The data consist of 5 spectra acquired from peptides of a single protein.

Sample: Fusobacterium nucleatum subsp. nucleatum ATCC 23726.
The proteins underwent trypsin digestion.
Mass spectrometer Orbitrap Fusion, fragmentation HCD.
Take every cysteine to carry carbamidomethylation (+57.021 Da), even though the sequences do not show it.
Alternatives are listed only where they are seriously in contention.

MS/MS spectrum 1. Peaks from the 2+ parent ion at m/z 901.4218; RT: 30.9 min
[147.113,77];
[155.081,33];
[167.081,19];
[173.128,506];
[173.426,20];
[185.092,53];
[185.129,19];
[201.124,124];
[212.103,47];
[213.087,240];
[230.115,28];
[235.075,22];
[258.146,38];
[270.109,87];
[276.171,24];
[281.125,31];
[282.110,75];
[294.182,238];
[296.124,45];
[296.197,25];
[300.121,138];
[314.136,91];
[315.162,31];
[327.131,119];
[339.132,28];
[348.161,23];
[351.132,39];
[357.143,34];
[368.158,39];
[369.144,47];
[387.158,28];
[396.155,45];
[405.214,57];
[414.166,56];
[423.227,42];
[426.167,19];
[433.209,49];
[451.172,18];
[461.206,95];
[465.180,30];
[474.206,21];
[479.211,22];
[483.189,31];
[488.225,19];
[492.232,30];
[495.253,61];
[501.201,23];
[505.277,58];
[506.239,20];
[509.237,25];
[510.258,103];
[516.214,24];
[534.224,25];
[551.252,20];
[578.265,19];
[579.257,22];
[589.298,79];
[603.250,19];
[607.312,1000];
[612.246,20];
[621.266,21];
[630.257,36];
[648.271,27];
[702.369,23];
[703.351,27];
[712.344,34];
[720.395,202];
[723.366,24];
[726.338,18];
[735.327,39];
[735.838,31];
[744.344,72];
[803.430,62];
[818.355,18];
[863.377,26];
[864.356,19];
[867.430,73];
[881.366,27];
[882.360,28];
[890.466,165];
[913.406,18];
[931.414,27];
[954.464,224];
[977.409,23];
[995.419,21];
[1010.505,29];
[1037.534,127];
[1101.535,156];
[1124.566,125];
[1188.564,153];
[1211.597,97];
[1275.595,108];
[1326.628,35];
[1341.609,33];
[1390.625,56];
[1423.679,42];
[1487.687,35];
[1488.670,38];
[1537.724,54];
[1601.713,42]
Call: SIGGPDSSFSM[Oxidation]LPSEFK
Match probability: 0.99
Alternative assignments: -
Matched peaks: 147.113 [y1], 294.182 [y2], 423.227 [y3], 510.258 [y4], 607.312 [y5], 720.395 [y6], 867.430 [y7], 954.464 [y8], 1101.535 [y9], 1188.564 [y10], 1275.595 [y11], 1390.625 [y12], 1487.687 [y13], 744.344 [y13^2], 1601.713 [y15], 201.124 [b2], 258.146 [b3], 276.171 [y2-H2O], 405.214 [y3-H2O], 589.298 [y5-H2O], 803.430 [y7-CH4SO], 890.466 [y8-CH4SO], 1037.534 [y9-CH4SO], 1124.566 [y10-CH4SO], 1211.597 [y11-CH4SO], 1326.628 [y12-CH4SO], 1423.679 [y13-CH4SO], 712.344 [y13-CH4SO^2], 1537.724 [y15-CH4SO], 509.237 [b6-H2O], 173.128 [a2], 155.081 [int. GP], 167.081 [int. PS-H2O], 185.092 [int. PS], 212.103 [int. GGP], 213.087 [int. PD], 235.075 [int. SM[Oxidation]], 270.109 [int. GPD], 282.110 [int. PDS-H2O], 296.124 [int. PSE-H2O], 300.121 [int. PDS], 314.136 [int. PSE], 327.131 [int. GGPD], 348.161 [int. SM[Oxidation]L], 357.143 [int. GPDS], 461.206 [int. PSEF], 534.224 [int. PDSSF]

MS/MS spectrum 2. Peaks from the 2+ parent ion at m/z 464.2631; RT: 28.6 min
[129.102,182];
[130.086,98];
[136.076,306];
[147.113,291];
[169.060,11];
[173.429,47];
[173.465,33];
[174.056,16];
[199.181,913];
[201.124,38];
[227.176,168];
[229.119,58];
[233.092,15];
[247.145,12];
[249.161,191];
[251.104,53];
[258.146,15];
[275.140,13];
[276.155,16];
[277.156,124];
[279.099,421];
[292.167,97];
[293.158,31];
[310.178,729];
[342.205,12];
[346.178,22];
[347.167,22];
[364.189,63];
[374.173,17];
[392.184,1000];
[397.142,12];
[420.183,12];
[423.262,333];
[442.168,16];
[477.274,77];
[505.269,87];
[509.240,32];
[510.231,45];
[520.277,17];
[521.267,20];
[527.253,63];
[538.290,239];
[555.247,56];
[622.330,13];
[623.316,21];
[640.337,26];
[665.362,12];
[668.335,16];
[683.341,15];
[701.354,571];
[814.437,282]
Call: ILYDLYK
Match probability: 0.99
Alternative assignments: -
Matched peaks: 147.113 [y1], 310.178 [y2], 423.262 [y3], 538.290 [y4], 701.354 [y5], 814.437 [y6], 227.176 [b2], 505.269 [b4], 129.102 [y1-H2O], 130.086 [y1-NH3], 292.167 [y2-H2O], 520.277 [y4-H2O], 521.267 [y4-NH3], 683.341 [y5-H2O], 199.181 [a2], 477.274 [a4], 201.124 [int. DL-CO], 229.119 [int. DL], 249.161 [int. LY-CO], 251.104 [int. YD-CO], 277.156 [int. LY], 279.099 [int. YD], 392.184 [int. LYD], 555.247 [int. YDLY], 136.076 [immonium Y]

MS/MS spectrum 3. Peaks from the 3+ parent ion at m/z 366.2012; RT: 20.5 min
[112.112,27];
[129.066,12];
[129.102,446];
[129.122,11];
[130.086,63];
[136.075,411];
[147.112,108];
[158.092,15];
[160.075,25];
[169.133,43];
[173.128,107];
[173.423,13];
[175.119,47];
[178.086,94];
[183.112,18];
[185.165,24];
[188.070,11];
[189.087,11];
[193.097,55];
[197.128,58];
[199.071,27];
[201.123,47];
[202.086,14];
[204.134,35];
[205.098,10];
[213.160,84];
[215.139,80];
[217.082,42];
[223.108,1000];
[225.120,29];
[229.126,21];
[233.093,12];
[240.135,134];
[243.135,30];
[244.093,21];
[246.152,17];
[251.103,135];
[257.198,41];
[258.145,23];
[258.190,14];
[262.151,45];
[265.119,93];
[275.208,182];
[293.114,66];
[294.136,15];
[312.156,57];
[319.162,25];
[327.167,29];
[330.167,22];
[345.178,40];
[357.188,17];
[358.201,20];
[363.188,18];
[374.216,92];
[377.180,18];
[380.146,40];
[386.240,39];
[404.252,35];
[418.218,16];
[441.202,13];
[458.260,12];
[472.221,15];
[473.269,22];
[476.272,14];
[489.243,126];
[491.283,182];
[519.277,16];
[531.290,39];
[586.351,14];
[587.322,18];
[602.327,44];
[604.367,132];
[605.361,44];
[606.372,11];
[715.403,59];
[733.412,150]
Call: ISYEISEKK
Match probability: 0.99
Alternative assignments: -
Matched peaks: 147.112 [y1], 275.208 [y2], 404.252 [y3], 491.283 [y4], 604.367 [y5], 733.412 [y6], 201.123 [b2], 129.102 [y1-H2O], 130.086 [y1-NH3], 257.198 [y2-H2O], 386.240 [y3-H2O], 473.269 [y4-H2O], 586.351 [y5-H2O], 715.403 [y6-H2O], 358.201 [y6-H2O^2], 183.112 [b2-H2O], 173.128 [a2], 312.156 [int. EIS-H2O], 327.167 [int. SEK-H2O], 330.167 [int. EIS], 345.178 [int. SEK], 380.146 [int. SYE], 458.260 [int. ISEK], 136.075 [immonium Y]

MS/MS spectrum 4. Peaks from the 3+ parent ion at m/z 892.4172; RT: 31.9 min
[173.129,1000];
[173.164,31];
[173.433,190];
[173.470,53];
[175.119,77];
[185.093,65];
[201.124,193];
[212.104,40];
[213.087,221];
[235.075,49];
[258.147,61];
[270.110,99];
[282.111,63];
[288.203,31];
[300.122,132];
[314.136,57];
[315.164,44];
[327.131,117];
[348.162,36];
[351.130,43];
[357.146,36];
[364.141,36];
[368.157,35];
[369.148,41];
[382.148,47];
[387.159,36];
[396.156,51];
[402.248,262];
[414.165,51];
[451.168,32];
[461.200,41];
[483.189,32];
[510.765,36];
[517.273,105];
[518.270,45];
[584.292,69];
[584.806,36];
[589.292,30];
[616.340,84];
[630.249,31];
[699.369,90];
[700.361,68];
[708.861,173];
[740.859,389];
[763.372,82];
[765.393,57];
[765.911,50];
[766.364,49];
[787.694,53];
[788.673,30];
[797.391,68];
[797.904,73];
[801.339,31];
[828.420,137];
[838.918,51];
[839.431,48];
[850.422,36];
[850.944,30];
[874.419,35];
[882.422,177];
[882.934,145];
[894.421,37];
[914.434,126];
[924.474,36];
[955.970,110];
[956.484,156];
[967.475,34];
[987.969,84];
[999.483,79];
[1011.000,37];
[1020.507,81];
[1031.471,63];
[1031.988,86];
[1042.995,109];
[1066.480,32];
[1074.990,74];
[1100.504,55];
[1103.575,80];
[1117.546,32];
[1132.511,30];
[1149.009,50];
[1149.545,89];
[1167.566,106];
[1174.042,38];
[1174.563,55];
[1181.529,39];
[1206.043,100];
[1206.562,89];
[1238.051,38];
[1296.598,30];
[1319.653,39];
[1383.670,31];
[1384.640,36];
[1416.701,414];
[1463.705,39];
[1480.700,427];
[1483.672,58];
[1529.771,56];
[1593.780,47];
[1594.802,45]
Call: SIGGPDSSFSM[Oxidation]LPSEFKEM[Oxidation]VDNIR
Match probability: 0.99
Alternative assignments: -
Matched peaks: 175.119 [y1], 288.203 [y2], 402.248 [y3], 517.273 [y4], 616.340 [y5], 763.372 [y6], 1020.507 [y8], 510.765 [y8^2], 1167.566 [y9], 584.292 [y9^2], 1383.670 [y11], 1480.700 [y12], 740.859 [y12^2], 1593.780 [y13], 797.391 [y13^2], 914.434 [y15^2], 987.969 [y16^2], 1031.471 [y17^2], 1074.990 [y18^2], 1132.511 [y19^2], 1238.051 [y22^2], 201.124 [b2], 258.147 [b3], 315.164 [b4], 828.420 [y7-CH4SO], 874.419 [y7-H2O], 1103.575 [y9-CH4SO], 1319.653 [y11-CH4SO], 1416.701 [y12-CH4SO], 1463.705 [y12-NH3], 708.861 [y12-CH4SO^2], 955.970 [y16-CH4SO^2], 999.483 [y17-CH4SO^2], 1042.995 [y18-CH4SO^2], 1066.480 [y18-NH3^2], 173.129 [a2], 185.093 [int. PS], 212.104 [int. GGP], 213.087 [int. PD], 235.075 [int. SM[Oxidation]], 270.110 [int. GPD], 314.136 [int. PSE], 327.131 [int. GGPD], 461.200 [int. PSEF]

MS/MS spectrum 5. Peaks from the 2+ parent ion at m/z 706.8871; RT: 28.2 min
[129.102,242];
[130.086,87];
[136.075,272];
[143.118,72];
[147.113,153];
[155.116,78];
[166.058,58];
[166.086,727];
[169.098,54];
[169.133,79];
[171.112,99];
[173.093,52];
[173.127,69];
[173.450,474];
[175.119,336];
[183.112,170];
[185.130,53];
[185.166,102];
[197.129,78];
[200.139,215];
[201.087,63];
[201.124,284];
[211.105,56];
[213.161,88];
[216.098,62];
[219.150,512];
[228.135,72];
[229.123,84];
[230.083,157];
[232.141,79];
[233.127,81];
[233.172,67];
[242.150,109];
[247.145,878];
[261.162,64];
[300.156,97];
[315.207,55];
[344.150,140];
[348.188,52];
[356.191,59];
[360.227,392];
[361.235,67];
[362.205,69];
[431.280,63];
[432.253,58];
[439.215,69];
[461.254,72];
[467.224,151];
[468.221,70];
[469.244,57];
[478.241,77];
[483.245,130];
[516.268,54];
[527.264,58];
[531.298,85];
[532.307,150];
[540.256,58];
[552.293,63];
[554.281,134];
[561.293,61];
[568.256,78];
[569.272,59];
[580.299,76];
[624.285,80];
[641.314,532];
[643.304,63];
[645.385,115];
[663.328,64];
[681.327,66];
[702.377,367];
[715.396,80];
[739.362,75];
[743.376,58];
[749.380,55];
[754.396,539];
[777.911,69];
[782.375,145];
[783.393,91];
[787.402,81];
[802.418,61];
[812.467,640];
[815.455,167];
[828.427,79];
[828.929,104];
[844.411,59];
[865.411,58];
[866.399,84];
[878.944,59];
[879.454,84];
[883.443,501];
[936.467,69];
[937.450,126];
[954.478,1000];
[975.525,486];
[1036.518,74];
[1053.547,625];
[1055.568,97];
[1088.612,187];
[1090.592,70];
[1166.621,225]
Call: VFIVAEISANHGR
Match probability: 0.99
Alternative assignments: -
Matched peaks: 175.119 [y1], 232.141 [y2], 483.245 [y4], 554.281 [y5], 641.314 [y6], 754.396 [y7], 883.443 [y8], 954.478 [y9], 1053.547 [y10], 1166.621 [y11], 247.145 [b2], 360.227 [b3], 624.285 [y6-NH3], 936.467 [y9-H2O], 937.450 [y9-NH3], 1036.518 [y10-NH3], 219.150 [a2], 300.156 [int. VAE]

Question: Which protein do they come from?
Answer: Pseudaminic acid synthase (pseI, D5RFF8).

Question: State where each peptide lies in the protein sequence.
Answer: VFIVAEISANHGR (171-183), ILYDLYK (234-240), SIGGPDSSFSMLPSEFK (398-414), SIGGPDSSFSMLPSEFKEMVDNIR (398-421), ISYEISEKK (430-438).

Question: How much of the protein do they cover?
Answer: The sequence coverage is 53 of 508 residues, equal to 10%.